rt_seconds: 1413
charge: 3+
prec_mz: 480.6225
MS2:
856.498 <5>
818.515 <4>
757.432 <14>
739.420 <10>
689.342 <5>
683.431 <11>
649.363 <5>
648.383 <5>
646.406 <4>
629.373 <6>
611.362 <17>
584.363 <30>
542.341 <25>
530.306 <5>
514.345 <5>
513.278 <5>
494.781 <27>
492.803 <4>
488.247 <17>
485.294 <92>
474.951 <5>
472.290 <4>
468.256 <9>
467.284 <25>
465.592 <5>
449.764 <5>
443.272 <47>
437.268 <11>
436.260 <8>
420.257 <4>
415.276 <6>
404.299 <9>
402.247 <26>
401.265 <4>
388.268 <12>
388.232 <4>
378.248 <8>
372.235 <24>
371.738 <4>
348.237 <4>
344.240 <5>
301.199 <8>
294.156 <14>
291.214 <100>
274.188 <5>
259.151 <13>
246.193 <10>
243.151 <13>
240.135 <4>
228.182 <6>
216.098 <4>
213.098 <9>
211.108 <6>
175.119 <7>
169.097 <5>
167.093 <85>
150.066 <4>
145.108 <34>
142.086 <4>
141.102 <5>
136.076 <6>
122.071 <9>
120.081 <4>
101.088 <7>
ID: [iTRAQ4plex]-NLAVSQVVH[Carbamidomethyl]K[iTRAQ4plex]
Chance of being right: 90%
Modified residues: an iTRAQ 4-plex tag on the N-terminus, carbamidomethylation on H9 and an iTRAQ 4-plex tag on K10; Chemical formula: C58[13C]6H110N18[15N]2O17; Error: -3.0 ppm; Intensity explained: 58%; Backbone bonds with an ion: 9 of 9; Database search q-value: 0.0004; Protein's organism: Homo sapiens; Neutral mass: 1438.846 Da
Peak identities:
145.11  intact tag
216.10  int(SQ)
243.15  y2++
259.15  b1
274.19  y1-NH3
291.21  y1
294.16  int(VH[Carbamidomethyl])
344.24  a2
372.24  b2
415.28  a3
443.27  b3
449.76  y6++
467.28  y2-H2O
474.95  parent-NH3+++
485.29  y2
514.35  a4
542.34  b4
584.36  y3
611.36  b5-H2O
629.37  b5
683.43  y4
739.42  b6-H2O
757.43  b6
856.50  b7

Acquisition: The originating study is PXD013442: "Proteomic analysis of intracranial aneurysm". The sample analysed here came from Homo sapiens. Sample details: material: brain vessel tissue; groups in itraq mix: control and three intracranial aneurysm subgroups (pooled). Proteins were subjected to digestion with trypsin. Mass spectrometer: LTQ Orbitrap. Fragmentation method: HCD.